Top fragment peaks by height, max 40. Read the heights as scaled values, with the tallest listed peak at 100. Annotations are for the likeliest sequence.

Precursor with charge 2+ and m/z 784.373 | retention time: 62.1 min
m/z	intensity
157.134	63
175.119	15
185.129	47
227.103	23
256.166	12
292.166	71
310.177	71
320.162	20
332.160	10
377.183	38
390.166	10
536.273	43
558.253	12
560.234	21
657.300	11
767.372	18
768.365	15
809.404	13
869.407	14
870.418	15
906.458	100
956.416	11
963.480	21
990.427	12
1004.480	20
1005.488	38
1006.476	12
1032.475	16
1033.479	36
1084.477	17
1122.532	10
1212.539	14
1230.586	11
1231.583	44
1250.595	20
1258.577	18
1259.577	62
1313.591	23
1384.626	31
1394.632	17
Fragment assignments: none made
Top hit: unassigned

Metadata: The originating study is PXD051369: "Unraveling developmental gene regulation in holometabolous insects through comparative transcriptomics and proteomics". The sample was prepared from Bombyx mori. The sample: material: whole animal; time: egg, freshly laid (white); stage: egg. Proteins were digested with trypsin. Recorded with HCD fragmentation (instrument: Orbitrap Exploris 480).